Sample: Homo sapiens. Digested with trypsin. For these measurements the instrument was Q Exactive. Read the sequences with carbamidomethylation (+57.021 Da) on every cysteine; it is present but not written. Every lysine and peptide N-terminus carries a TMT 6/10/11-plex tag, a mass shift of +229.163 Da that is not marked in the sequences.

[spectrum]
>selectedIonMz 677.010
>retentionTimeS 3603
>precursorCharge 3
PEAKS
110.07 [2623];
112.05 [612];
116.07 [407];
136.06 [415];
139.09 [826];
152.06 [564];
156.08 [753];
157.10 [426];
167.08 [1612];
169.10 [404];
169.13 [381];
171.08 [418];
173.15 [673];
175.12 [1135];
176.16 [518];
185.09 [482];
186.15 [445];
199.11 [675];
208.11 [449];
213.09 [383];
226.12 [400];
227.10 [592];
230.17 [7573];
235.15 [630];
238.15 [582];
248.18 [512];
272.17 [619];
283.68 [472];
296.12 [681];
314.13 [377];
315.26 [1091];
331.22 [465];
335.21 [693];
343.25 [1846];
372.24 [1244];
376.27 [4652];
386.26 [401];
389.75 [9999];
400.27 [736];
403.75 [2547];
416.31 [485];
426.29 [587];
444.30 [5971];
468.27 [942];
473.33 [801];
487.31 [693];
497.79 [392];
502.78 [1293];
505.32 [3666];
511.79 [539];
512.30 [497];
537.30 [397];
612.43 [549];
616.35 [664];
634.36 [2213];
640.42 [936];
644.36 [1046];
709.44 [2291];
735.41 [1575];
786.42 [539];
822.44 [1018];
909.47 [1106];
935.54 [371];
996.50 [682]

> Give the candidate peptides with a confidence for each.
LTPVS[Phospho]PESSSTEEK 99%

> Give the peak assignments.
230.17 cleaved tag
296.12 PES-H2O internal
314.13 PES internal
315.26 a1
343.25 b1
376.27 y1
416.31 a2
426.29 b2-H2O
444.30 b2
487.31 y2-H2O
505.32 y2
612.43 a4
616.35 y3-H2O
634.36 y3
640.42 b4
709.44 b5-H3PO4
735.41 y4
822.44 y5
909.47 y6
935.54 b7-H3PO4
996.50 y7

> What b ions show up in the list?
b1, b2 and b4.

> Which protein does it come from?
Sequestosome-1 (SQSTM1, Q13501), residues 268 to 281.

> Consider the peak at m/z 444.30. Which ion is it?
Peak m/z 444.30 -> b2: the first 2 residues (LT), charge 1+.